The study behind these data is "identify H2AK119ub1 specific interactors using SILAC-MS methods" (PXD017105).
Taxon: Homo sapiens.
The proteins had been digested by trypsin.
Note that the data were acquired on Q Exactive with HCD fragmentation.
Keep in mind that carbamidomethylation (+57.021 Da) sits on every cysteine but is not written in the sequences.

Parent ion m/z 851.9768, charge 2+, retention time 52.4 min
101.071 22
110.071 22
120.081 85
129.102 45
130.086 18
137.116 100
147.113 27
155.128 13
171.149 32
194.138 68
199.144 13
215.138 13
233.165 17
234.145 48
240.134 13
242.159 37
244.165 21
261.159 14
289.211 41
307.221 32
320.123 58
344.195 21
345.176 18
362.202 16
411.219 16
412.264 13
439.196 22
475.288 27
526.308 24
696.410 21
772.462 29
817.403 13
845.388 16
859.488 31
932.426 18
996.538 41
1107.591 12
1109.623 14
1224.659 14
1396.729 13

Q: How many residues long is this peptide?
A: Its length is 16 residues.

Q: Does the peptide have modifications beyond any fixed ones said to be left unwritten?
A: Yes, report a heavy SILAC label on K2 and a heavy SILAC label on K16.

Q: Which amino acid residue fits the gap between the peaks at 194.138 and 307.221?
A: A residue mass of 113.084, that of leucine or isoleucine (L/I), matches the observed gap of 113.083.

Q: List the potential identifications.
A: GK[Label:13C(6)15N(2)]LTADINWAVNGISK[Label:13C(6)15N(2)] 0.99

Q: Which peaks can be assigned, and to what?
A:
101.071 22 unknown
110.071 22 unknown
120.081 85 unknown
129.102 45 unknown
130.086 18 unknown
137.116 100 y1-H2O
147.113 27 unknown
155.128 13 y1
171.149 32 unknown
194.138 68 b2
199.144 13 unknown
215.138 13 unknown
233.165 17 unknown
234.145 48 unknown
240.134 13 unknown
242.159 37 y2
244.165 21 unknown
261.159 14 unknown
289.211 41 b3-H2O
307.221 32 b3
320.123 58 unknown
344.195 21 unknown
345.176 18 unknown
362.202 16 unknown
411.219 16 unknown
412.264 13 y4
439.196 22 unknown
475.288 27 unknown
526.308 24 y5
696.410 21 y7
772.462 29 unknown
817.403 13 unknown
845.388 16 unknown
859.488 31 unknown
932.426 18 unknown
996.538 41 y9
1107.591 12 unknown
1109.623 14 y10
1224.659 14 y11
1396.729 13 y13